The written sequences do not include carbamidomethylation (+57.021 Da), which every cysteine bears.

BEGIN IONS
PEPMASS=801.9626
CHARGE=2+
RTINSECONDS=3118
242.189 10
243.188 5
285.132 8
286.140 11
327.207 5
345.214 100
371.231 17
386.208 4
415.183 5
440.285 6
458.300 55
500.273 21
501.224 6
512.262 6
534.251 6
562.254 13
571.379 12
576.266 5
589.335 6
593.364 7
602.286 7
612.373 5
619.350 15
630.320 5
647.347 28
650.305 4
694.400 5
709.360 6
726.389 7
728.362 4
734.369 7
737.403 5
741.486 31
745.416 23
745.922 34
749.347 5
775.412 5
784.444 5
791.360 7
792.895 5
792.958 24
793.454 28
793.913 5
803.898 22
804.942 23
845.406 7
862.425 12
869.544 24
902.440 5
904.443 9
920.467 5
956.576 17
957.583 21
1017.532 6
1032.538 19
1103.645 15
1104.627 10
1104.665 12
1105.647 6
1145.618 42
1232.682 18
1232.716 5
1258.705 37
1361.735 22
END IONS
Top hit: LKEEFSQGLILPTK (confidence 0.99)
Mods: none | Molecular formula: C74H123N17O22 | Monoisotopic mass: 1601.9029 Da | Precursor mass error: +4.9 ppm | Matched intensity: 69% | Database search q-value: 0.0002 | Measured neutral mass: 1601.911 Da | Peptide ends: one end was not made by the enzyme | Order taken from the database: G8-L9, P12-K14
Peak assignments: b2 = 242.19, y3-H2O = 327.21, y3 = 345.21, b3 = 371.23, y4-H2O = 440.29, y4 = 458.30, b4 = 500.27, internal-KEEF = 534.25, y5 = 571.38, b5-NH3 = 630.32, b5 = 647.35, b6 = 734.37, y7 = 741.49, y13++ = 745.42, y13++ M+1 = 745.92, precursor-H2O++ = 792.96, precursor-NH3++ = 793.45, b7-NH3 = 845.41, b7 = 862.43, y8 = 869.54, b8-NH3 = 902.44, y9 = 956.58, b9 = 1032.54, y10 = 1103.65, b10 = 1145.62, y11 = 1232.68, b11 = 1258.71, y12 = 1361.74

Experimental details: This one is from Adineta vaga. Sample details: material: whole animal soluble protein extract. The proteins underwent trypsin digestion. MS used: timsTOF Pro.